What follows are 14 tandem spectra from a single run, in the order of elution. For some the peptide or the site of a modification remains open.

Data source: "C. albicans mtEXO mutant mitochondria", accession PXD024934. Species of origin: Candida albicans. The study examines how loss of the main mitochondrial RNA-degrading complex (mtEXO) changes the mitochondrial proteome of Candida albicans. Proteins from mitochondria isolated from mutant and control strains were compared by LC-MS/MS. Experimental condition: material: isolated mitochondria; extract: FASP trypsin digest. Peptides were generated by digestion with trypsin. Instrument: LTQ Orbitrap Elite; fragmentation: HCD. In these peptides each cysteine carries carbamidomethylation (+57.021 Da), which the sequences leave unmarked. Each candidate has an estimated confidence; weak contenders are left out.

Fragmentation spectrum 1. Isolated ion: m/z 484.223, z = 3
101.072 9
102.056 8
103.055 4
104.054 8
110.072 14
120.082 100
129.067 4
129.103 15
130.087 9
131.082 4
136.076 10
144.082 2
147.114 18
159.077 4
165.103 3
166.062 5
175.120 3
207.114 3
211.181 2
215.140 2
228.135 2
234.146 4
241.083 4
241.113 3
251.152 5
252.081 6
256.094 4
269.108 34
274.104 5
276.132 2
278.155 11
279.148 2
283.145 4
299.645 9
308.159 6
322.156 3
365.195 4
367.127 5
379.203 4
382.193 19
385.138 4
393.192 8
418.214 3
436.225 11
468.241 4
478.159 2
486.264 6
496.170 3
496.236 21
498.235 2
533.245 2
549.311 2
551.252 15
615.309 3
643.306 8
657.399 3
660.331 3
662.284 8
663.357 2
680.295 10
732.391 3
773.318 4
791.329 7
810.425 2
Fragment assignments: 147.11 y1+ +K, 278.16 y2+ +M, 379.20 y3+ +T, 436.23 y4+ +G, 551.25 y5+ +N(deam), 276.13 y5++, 680.30 y6+ +E, 269.11 b2+ +MH, 382.19 b3+ +L, 496.24 b4+ +N, 643.31 b5+ +F, 322.16 b5++, 129.10 y1-H2O+, 130.09 y1-NH3+, 418.21 y4-H2O+, 533.25 y5-H2O+, 662.28 y6-H2O+, 791.33 y7-NH3+, 241.11 a2+, 468.24 a4+, 615.31 a5+, 131.08 int. GT-CO, 159.08 int. GT, 228.14 int. LN, 251.15 int. HL, 256.09 int. N(deam)GT-H2O, 274.10 int. N(deam)GT, 365.20 int. HLN, 101.07 Imm-Q, 102.06 Imm-E, 104.05 Imm-M, 110.07 Imm-H, 120.08 Imm-F
Putative peptide: MHLNFQEN(deam)GTMK [good, 90%]
Monoisotopic mass: 1449.6381 Da

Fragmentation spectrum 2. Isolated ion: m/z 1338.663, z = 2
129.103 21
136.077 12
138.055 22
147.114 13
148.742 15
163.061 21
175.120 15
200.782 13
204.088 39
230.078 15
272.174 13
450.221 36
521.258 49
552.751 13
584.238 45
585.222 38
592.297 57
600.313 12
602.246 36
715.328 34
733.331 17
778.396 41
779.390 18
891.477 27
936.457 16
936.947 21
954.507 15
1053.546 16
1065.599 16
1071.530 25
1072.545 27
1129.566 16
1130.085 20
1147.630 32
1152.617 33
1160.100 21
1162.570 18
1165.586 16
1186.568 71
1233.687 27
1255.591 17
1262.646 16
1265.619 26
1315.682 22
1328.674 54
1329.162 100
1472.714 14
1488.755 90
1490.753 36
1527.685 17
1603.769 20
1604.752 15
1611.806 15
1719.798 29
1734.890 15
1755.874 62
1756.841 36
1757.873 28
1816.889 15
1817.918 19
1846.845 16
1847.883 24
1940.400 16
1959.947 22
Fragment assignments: 147.11 y1+ +K, 450.22 y4+ +TSD, 521.26 y5+ +A, 592.30 y6+ +A, 778.40 y8+ +SV, 891.48 y9+ +L, 1147.63 y11+ +QK, 1262.65 y12+ +D, 1488.76 y14+ +PE, 1603.77 y15+ +D, 1072.55 y20++, 1129.57 y21++ +N, 602.25 b6+, 715.33 b7+ +I, 1071.53 b10+ +LKD, 1186.57 b11+ +D, 1527.69 b14+ +PED, 129.10 y1-H2O+, 584.24 b6-H2O+, 585.22 b6-NH3+, 1265.62 b12-H2O+, 1255.59 b24-H2O++, 1328.67 parent-H2O++, 1329.16 parent-NH3++, 230.08 int. DN
Putative peptide: EATDNAILKDDPEDQKLSVAATSDK isolated at M+2 [firm, 99%]
Monoisotopic mass: 2673.2981 Da; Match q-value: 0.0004

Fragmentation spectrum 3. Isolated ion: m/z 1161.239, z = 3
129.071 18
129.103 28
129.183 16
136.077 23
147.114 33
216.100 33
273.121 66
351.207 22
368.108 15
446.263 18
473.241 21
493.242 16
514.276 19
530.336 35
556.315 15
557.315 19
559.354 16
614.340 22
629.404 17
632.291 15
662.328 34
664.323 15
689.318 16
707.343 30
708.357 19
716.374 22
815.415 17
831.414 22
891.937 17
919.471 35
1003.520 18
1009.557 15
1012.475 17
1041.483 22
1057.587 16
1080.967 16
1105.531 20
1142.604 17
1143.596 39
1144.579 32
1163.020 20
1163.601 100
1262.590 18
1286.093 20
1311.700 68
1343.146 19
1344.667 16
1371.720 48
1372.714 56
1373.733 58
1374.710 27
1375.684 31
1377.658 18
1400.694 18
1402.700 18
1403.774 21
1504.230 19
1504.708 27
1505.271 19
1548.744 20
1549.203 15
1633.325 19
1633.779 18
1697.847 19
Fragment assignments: 147.11 y1+ +K, 351.21 y3+ +GF, 514.28 y4+ +Y, 716.37 y6+ +TT, 815.42 y7+ +V, 708.36 y12++, 1697.85 y15+ +PQG, 1504.23 y26++, 216.10 b2+ +SQ, 273.12 b3+ +G, 473.24 b5+ +LS, 891.94 b16++, 129.10 y1-H2O+, 136.08 Imm-Y
Putative peptide: SQGLSPNLIHSHPHNYPQGSQEQQVTTYGFK isolated at M+2 [fair, 65%]; SQGLSPNLIHSHPHN(deam)YPQGSQEQQVTTYGFK isolated at M+1 [speculative, 10%]
Deamidation and a 13C precursor both add about 1 Da.

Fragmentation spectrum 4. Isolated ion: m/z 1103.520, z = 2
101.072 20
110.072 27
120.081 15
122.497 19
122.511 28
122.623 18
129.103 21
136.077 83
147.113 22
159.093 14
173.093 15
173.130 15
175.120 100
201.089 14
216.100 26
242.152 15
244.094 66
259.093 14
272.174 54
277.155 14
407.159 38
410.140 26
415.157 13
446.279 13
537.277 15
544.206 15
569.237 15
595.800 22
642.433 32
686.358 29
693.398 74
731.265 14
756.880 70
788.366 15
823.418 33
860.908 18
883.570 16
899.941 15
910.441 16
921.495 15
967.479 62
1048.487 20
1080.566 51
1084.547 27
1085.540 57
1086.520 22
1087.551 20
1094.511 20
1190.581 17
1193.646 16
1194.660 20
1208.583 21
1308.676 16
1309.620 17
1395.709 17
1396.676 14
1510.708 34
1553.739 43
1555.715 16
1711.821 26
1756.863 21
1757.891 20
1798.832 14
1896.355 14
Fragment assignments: 175.12 y1+ +R, 272.17 y2+ +P, 686.36 y6+, 823.42 y7+ +H, 910.44 y8+ +S, 967.48 y9+ +G, 1080.57 y10+ +L, 1193.65 y11+ +I, 1308.68 y12+ +D, 1395.71 y13+ +S, 1510.71 y14+ +D, 244.09 b2+ +NE, 407.16 b3+ +Y, 216.10 a2+, 110.07 Imm-H, 136.08 Imm-Y
Putative peptide: NEYSSLDSDILGSHSNNVPR isolated at M+2 [firm, 99%]
Monoisotopic mass: 2203.0142 Da; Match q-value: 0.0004

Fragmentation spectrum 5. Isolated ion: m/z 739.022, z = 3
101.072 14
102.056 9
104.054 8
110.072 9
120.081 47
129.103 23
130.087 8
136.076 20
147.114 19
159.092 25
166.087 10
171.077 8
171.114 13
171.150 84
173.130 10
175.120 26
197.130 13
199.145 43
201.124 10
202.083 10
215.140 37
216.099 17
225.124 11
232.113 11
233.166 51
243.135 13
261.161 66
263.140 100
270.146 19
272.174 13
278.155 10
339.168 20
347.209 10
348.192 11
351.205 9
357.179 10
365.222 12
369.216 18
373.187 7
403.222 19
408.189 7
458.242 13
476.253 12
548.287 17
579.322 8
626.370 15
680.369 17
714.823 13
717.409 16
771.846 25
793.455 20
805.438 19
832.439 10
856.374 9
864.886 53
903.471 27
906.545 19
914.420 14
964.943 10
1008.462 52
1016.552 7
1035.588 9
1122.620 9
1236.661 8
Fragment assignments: 175.12 y1+ +R, 548.29 y4+ +PFE, 805.44 y6+ +TR, 403.22 y6++, 714.82 y11++, 771.85 y12++ +N, 864.89 y13++ +W, 914.42 y14++ +V, 964.94 y15++ +T, 1008.46 y16++ +S, 199.15 b2+ +VV, 856.37 y13-NH3++, 369.22 b4-H2O+, 171.15 a2+, 373.19 int. DTR, 102.06 Imm-E, 120.08 Imm-F, 159.09 Imm-W
Putative peptide: VVSTVWNSCFNDTRPFER isolated at M+1 [firm, 99%]
Monoisotopic mass: 2213.0324 Da; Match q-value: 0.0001

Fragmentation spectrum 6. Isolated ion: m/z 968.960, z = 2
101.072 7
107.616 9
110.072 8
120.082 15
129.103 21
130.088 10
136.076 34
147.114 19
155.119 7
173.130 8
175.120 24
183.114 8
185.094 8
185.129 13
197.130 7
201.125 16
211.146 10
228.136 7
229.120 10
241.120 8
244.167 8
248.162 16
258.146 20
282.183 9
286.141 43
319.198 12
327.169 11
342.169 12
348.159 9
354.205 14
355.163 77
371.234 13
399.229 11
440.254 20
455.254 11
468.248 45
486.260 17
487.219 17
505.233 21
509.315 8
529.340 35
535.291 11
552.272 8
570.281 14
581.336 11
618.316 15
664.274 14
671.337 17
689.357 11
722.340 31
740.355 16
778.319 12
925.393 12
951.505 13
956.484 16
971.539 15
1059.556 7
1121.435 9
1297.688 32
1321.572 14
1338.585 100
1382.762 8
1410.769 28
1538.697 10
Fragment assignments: 147.11 y1+ +K, 664.27 y6+, 778.32 y7+ +N, 925.39 y8+ +F, 1338.59 y12+, 1538.70 y14+ +SI, 286.14 b3+ +N(deam)GL, 399.23 b4+ +L, 486.26 b5+ +S, 129.10 y1-H2O+, 130.09 y1-NH3+, 201.13 y2-NH3+, 1321.57 y12-NH3+, 468.25 b5-H2O+, 581.34 b6-H2O+, 258.15 a3+, 371.23 a4+, 101.07 Imm-Q, 120.08 Imm-F
Putative peptide: N(deam)GLLSIPSTQFNGCNDAK [good, 90%]
Monoisotopic mass: 1935.8996 Da; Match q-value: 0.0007

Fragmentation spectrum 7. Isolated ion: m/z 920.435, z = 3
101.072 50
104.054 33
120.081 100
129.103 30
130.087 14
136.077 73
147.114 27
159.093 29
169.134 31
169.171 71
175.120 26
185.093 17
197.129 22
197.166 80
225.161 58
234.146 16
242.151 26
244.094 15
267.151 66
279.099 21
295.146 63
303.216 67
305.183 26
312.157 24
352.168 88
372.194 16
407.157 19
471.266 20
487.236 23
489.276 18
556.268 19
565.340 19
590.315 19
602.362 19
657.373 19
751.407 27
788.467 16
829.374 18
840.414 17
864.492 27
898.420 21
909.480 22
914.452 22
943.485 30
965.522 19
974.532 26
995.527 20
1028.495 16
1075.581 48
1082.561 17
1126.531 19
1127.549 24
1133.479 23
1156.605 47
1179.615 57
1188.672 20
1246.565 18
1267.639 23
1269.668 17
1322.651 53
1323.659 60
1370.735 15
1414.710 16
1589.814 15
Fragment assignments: 147.11 y1+ +K, 234.15 y2+ +S, 305.18 y3+ +A, 565.34 y5+ +FI, 751.41 y7+ +AD, 864.49 y8+ +L, 995.53 y9+ +M, 1082.56 y10+ +S, 1179.62 y11+ +P, 590.32 y11++, 1127.55 y20++, 279.10 b2+ +YD, 407.16 b3+ +Q, 1133.48 b9+, 1246.57 b10+ +I, 129.10 y1-H2O+, 130.09 y1-NH3+, 829.37 b14-H2O++, 101.07 Imm-Q, 104.05 Imm-M, 120.08 Imm-F, 136.08 Imm-Y
Putative peptide: YDQPENKEEIMSNPSMLADFIASK isolated at M+2 [firm, 98%]
Monoisotopic mass: 2756.2673 Da; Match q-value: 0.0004

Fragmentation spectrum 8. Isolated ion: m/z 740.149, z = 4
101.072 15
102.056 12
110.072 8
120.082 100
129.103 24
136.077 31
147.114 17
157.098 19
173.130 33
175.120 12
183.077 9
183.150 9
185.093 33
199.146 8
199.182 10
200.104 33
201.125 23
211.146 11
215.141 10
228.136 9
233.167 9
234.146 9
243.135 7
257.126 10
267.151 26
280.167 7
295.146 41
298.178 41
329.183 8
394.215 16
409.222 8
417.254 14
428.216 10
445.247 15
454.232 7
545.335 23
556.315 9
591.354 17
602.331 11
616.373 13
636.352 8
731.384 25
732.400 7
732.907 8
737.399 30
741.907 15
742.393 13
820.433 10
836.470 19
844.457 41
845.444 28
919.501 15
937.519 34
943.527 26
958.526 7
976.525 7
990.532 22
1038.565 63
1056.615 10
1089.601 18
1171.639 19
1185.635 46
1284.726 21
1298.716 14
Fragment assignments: 147.11 y1+ +K, 234.15 y2+ +S, 545.34 y5+ +PTL, 616.37 y6+ +A, 845.44 y8+ +ND, 958.53 y9+ +L, 919.50 y25+++, 201.13 b2+ +TV, 329.18 b3+ +Q, 556.32 b5+ +QV, 129.10 y1-H2O+, 173.13 a2+, 454.23 int. PLQD, 101.07 Imm-Q, 102.06 Imm-E, 120.08 Imm-F
Putative peptide: TVQQVLNGKPLQDSTLEFLNDAPTLSK isolated at M+1 [tentative, 55%]; TVQQVLN(deam)GKPLQDSTLEFLNDAPTLSK [speculative, 30%]
Deamidation and a 13C precursor both add about 1 Da.

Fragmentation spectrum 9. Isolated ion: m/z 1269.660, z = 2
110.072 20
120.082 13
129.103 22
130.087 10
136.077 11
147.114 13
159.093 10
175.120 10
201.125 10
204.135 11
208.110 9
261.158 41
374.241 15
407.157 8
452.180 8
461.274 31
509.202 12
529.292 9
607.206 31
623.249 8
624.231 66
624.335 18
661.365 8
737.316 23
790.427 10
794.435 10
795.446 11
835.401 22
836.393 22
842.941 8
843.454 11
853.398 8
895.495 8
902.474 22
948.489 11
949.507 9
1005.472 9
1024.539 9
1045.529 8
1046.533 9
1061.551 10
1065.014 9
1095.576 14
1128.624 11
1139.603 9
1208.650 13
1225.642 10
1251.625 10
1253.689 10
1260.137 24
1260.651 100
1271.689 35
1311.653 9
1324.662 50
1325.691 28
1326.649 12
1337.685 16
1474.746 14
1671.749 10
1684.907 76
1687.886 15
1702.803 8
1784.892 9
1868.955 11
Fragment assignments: 147.11 y1+ +K, 204.14 y2+ +G, 261.16 y3+ +G, 374.24 y4+ +I, 461.27 y5+ +S, 624.34 y6+ +Y, 794.44 y8+ +GL, 895.50 y9+ +T, 1024.54 y10+ +E, 1095.58 y11+ +A, 1208.65 y12+ +L, 1337.69 y13+ +E, 1474.75 y14+ +H, 1684.91 y16+ +PL, 842.94 y16++, 853.40 b8+, 129.10 y1-H2O+, 130.09 y1-NH3+, 208.11 b2-H2O+, 452.18 b4-NH3+, 509.20 b5-NH3+, 623.25 b6-H2O+, 624.23 b6-NH3+, 737.32 b7-NH3+, 835.40 b8-H2O+, 836.39 b8-NH3+, 1045.53 b10-H2O+, 1046.53 b10-NH3+, 1311.65 b12-H2O+, 948.49 b18-H2O++, 1260.14 parent-H2O++, 1260.65 parent-NH3++, 201.13 int. SI, 661.37 int. PLHELA, 110.07 Imm-H, 136.08 Imm-Y
Putative peptide: QPENGDLVPLHELAETGLYSIGGK isolated at M+1 [firm, 99%]
Monoisotopic mass: 2536.2809 Da; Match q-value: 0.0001

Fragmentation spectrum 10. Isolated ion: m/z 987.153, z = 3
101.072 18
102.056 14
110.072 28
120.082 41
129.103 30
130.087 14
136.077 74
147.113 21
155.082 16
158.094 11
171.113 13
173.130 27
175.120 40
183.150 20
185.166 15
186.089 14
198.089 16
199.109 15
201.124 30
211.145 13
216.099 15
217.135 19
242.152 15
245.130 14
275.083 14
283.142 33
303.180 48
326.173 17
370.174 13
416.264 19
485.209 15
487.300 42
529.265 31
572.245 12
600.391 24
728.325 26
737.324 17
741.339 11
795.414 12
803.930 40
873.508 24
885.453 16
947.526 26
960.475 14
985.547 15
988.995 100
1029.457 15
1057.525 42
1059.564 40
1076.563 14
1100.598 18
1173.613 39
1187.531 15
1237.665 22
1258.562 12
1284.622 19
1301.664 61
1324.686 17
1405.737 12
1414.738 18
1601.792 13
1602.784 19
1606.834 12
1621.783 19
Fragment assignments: 175.12 y1+ +R, 303.18 y3+ +GA, 416.26 y4+ +L, 487.30 y5+ +A, 600.39 y6+ +I, 873.51 y8+ +CI, 1059.56 y10+ +AD, 1173.61 y11+ +N, 1301.66 y12+ +Q, 1414.74 y13+ +I, 201.12 b2+ +SL, 1187.53 b12+, 1258.56 b13+ +A, 737.32 b15++ +NT, 158.09 y1-NH3+, 1284.62 y12-NH3+, 728.33 b15-H2O++, 173.13 a2+, 198.09 int. GSA-H2O, 216.10 int. GSA, 242.15 int. ALG, 101.07 Imm-Q, 110.07 Imm-H
Putative peptide: SLDM(ox)LGMHGSAAANTAIQNADCIIALGAR isolated at M+1 [tentative, 60%]; SLDMLGM(ox)HGSAAANTAIQNADCIIALGAR isolated at M+1 [speculative, 35%]
The site of the modification is ambiguous.

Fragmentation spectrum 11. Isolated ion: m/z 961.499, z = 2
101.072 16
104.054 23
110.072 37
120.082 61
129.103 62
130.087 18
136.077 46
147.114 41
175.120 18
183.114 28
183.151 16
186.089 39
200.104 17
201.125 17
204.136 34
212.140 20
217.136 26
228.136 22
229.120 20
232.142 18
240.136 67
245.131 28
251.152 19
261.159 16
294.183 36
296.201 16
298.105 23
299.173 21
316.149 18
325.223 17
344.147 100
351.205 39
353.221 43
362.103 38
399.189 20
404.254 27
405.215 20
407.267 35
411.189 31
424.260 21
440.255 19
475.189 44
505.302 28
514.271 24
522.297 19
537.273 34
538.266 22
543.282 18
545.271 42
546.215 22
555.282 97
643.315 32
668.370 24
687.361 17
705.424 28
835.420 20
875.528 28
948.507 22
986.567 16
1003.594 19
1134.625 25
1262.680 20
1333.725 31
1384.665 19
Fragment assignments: 147.11 y1+ +K, 204.14 y2+ +G, 404.25 y4+ +SL, 505.30 y5+ +T, 705.42 y7+ +SI, 875.53 y9+ +GL, 1003.59 y10+ +Q, 1134.63 y11+ +M, 1262.68 y12+ +Q, 1333.73 y13+ +A, 229.12 b2+ +ID, 344.15 b3+ +D, 475.19 b4+ +M, 129.10 y1-H2O+, 130.09 y1-NH3+, 986.57 y10-NH3+, 201.13 a2+, 299.17 int. QGL, 362.10 int. DDM, 101.07 Imm-Q, 104.05 Imm-M
Putative peptide: IDDMLAQMQGLSITSLGK isolated at M+1 [firm, 99%]
Monoisotopic mass: 1919.9696 Da; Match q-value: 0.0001

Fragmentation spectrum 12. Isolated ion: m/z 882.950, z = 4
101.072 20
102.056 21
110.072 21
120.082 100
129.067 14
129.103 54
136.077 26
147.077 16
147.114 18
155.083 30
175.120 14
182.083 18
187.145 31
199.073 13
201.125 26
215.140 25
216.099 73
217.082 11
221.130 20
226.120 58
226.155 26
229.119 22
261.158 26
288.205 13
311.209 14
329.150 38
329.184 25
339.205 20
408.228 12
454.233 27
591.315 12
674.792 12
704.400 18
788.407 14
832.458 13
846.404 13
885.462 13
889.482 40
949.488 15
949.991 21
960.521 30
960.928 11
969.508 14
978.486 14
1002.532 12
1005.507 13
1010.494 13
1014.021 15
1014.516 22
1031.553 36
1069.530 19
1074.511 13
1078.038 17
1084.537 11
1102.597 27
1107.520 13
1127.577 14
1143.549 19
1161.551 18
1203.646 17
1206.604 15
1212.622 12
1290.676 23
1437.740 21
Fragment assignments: 147.11 y1+ +K, 261.16 y2+ +N, 591.32 y6+, 704.40 y7+ +L, 832.46 y8+ +Q, 969.51 y9+ +H, 1084.54 y10+ +D, 949.49 y17++, 1014.02 y18++ +E, 1078.04 y19++ +Q, 1127.58 y20++ +V, 846.40 b8+, 1074.51 b10+ +LD, 1161.55 b11+ +S, 129.10 y1-H2O+, 1005.51 y18-NH3++, 1069.53 y19-NH3++, 1143.55 b11-H2O+, 101.07 Imm-Q, 102.06 Imm-E, 110.07 Imm-H, 120.08 Imm-F, 949.99 y17++ 13C, 1014.52 y18++ 13C
Putative peptide: IPDFQSGTLDSLVQESEELNKIDHQLGSSVNK isolated at M+1 [good, 90%]
Monoisotopic mass: 3526.7427 Da; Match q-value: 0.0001

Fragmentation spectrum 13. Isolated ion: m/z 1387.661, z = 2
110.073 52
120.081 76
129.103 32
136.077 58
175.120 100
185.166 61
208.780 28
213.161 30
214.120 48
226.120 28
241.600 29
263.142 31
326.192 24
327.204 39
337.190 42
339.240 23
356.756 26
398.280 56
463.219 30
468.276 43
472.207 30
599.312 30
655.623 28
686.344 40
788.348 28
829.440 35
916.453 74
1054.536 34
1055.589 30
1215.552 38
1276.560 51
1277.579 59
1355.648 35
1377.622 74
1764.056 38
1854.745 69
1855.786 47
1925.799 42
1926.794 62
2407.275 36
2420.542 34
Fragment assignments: 175.12 y1+ +R, 468.28 y4+ +GVH, 599.31 y5+ +M, 686.34 y6+ +S, 916.45 y8+ +VM, 1276.56 y11+ +MND, 213.16 b2+ +LV, 327.20 b4+ +GG, 185.17 a2+, 214.12 int. VGG, 110.07 Imm-H, 120.08 Imm-F, 136.08 Imm-Y
Putative peptide: LVGGVFSSVASNYDVMNDVMSMGVHR isolated at M+3 [fair, 75%]; LVGGVFSSVASN(deam)YDVMNDVMSMGVHR isolated at M+2 [speculative, 10%]
Deamidation and a 13C precursor both add about 1 Da.

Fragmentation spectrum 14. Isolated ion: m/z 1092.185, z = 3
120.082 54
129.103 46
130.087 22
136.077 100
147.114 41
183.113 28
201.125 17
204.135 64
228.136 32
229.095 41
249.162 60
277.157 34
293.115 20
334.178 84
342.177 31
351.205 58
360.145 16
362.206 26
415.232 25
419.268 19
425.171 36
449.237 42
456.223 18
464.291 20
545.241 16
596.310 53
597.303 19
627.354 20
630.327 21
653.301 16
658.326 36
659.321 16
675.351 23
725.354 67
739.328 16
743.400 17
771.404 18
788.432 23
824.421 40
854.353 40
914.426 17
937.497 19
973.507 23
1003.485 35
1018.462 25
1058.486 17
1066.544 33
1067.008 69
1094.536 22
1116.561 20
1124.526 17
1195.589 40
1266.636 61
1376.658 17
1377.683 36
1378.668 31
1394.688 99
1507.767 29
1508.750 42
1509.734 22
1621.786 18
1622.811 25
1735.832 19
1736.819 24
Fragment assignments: 147.11 y1+ +K, 204.14 y2+ +G, 351.21 y3+ +F, 464.29 y4+ +L, 627.35 y5+ +Y, 1003.49 y8+ +NFD, 1394.69 y11+ +DYL, 1621.79 y13+ +LN, 1018.46 y17++, 1067.01 y18++ +P, 201.13 b2+ +VT, 914.43 b8+, 129.10 y1-H2O+, 130.09 y1-NH3+, 334.18 y3-NH3+, 725.35 y6-NH3+, 1376.66 y11-H2O+, 1058.49 y18-NH3++, 183.11 b2-H2O+, 1124.53 b10-NH3+, 228.14 int. LN, 229.10 int. NN, 249.16 int. YL-CO, 277.16 int. YL, 342.18 int. LNN, 360.15 int. TEE, 425.17 int. PPDD, 456.22 int. LNNN, 120.08 Imm-F, 136.08 Imm-Y
Putative peptide: VTEELNNNLNPPDDSLNDYLNFDYLFGK isolated at M+1 [good, 85%]
Monoisotopic mass: 3272.5150 Da; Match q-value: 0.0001